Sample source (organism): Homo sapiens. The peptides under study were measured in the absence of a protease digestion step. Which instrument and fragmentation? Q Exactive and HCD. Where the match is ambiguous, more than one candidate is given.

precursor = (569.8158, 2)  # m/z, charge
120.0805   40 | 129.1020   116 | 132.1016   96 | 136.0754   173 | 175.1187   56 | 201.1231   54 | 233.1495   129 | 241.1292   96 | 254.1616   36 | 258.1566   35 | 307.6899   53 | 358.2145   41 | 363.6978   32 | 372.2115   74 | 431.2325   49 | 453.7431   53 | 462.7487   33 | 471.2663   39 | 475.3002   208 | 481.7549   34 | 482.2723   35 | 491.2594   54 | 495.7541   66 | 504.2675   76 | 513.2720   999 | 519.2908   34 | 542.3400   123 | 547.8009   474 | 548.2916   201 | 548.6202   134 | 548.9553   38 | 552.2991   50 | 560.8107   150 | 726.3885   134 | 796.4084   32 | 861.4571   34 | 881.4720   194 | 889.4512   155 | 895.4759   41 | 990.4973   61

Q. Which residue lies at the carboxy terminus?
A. L/I, leucine or isoleucine.

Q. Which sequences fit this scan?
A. TRSLREYTL [high, 99%]

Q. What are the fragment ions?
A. 132.10: y1 | 136.08: imm(Y) | 233.15: y2 | 241.13: b2-NH3 | 258.16: b2 | 307.69: b5^2 | 363.70: b6-NH3^2 | 372.21: b6^2 | 453.74: b7^2 | 495.75: b8-NH3^2 | 504.27: b8^2 | 519.29: y8^2 | 560.81: p-H2O^2 | 726.39: b6-NH3 | 881.47: y7 | 889.45: b7-NH3 | 990.50: b8-NH3

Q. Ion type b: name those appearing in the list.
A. b2, b5, b6, b7 and b8.

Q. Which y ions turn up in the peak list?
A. y1, y2, y7 and y8.